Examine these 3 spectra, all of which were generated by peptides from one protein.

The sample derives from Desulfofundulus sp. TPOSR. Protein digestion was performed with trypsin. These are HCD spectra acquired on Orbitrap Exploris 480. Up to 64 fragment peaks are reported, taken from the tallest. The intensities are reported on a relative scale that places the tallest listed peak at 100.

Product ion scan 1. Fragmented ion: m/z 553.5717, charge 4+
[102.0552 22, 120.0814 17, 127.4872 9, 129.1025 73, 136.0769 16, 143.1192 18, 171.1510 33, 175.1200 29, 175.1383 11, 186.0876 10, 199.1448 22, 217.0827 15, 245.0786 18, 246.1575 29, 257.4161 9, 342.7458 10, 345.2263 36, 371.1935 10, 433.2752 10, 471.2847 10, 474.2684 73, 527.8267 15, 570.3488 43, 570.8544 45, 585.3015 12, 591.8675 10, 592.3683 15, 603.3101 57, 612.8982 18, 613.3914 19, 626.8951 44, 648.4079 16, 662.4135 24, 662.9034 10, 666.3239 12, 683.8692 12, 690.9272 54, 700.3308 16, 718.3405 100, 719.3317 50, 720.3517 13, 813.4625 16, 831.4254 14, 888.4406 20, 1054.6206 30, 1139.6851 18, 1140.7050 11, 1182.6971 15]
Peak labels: 175.1200 [y1 +R], 246.1575 [y2 +A], 345.2263 [y3 +V], 474.2684 [y4 +E], 603.3101 [y5 +E], 718.3405 [y6 +D], 831.4254 [y7 +I], 888.4406 [y8 +G], 199.1448 [b2 +VV], 570.3488 [b10^2], 626.8951 [b11^2 +L], 662.4135 [b12^2 +A], 690.9272 [b13^2 +G], 585.3015 [y5-H2O], 700.3308 [y6-H2O], 666.3239 [y12-NH3^2], 171.1510 [a2], 217.0827 [internal DE-CO], 245.0786 [internal DE], 371.1935 [internal ELAG], 102.0552 [immonium E], 120.0814 [immonium F], 570.8544 [b10^2 13C]
Leading candidate: VVKPGRILFELAGIDEEVAR
Reliability: 0.99

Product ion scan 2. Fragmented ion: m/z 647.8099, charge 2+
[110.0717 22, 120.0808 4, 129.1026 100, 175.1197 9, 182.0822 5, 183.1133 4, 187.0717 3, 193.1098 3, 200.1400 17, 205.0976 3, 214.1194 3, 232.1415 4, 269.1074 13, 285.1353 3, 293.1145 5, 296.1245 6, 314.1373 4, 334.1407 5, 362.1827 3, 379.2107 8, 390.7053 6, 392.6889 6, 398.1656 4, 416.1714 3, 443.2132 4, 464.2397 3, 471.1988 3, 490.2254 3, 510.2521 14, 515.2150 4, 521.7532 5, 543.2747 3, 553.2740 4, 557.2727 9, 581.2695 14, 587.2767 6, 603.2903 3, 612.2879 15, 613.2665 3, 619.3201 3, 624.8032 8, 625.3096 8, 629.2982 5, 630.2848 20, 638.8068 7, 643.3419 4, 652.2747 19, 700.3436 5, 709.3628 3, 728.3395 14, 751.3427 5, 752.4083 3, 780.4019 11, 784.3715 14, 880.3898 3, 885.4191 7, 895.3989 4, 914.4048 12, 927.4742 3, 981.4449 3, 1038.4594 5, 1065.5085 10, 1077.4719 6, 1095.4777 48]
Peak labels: 182.0822 [y1 +Y], 515.2150 [y4 +FGE], 652.2747 [y5 +H], 751.3427 [y6 +V], 880.3898 [y7 +E], 1038.4594 [y9 +GT], 1095.4777 [y10 +G], 612.2879 [y11^2 +K], 200.1400 [b2 +AK], 643.3419 [b7], 780.4019 [b8 +H], 390.7053 [b8^2], 927.4742 [b9 +F], 464.2397 [b9^2], 557.2727 [b11^2 +GE], 293.1145 [y2-H2O], 1077.4719 [y10-H2O], 603.2903 [y11-H2O^2], 183.1133 [b2-NH3], 752.4083 [a8], 638.8068 [precursor-H2O^2], 334.1407 [internal FGE], 471.1988 [internal HFGE], 110.0717 [immonium H], 120.0808 [immonium F]
Leading candidate: AKGGTEVHFGEY
Reliability: 0.99

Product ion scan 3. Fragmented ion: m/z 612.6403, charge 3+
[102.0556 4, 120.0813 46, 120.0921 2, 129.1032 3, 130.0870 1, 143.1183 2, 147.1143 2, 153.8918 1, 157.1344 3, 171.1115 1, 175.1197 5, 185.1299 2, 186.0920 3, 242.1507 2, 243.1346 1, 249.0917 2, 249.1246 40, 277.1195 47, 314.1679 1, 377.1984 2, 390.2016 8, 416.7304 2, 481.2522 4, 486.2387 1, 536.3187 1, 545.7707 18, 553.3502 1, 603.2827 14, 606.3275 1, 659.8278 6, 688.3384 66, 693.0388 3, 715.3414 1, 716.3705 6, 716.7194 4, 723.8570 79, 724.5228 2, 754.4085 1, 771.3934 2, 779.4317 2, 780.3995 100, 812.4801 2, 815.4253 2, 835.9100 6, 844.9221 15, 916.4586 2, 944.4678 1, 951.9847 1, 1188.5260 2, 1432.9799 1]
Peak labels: 175.1197 [y1 +R], 377.1984 [y3 +AM], 416.7304 [y7^2], 481.2522 [y8^2 +E], 545.7707 [y9^2 +E], 603.2827 [y10^2 +D], 659.8278 [y11^2 +I], 688.3384 [y12^2 +G], 723.8570 [y13^2 +A], 780.3995 [y14^2 +L], 844.9221 [y15^2 +E], 277.1195 [b2 +FE], 390.2016 [b3 +L], 815.4253 [y7-NH3], 944.4678 [y8-NH3], 1188.5260 [y10-NH3], 715.3414 [y13-NH3^2], 771.3934 [y14-H2O^2], 835.9100 [y15-H2O^2], 249.1246 [a2], 157.1344 [internal LA-CO], 185.1299 [internal LA], 242.1507 [internal LAG], 243.1346 [internal EL], 102.0556 [immonium E], 120.0813 [immonium F]
Leading candidate: FELAGIDEEVAREAMR
Reliability: 0.99

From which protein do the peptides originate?
Large ribosomal subunit protein uL16 (rplP, A0A1M6G8I8, Desulfofundulus thermosubterraneus).

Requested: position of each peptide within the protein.
AKGGTEVHFGEY (22-33), VVKPGRILFELAGIDEEVAR (97-116), FELAGIDEEVAREAMR (105-120).

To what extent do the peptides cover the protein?
Of the 142 residues in the protein, the peptides cover 36, or 25%.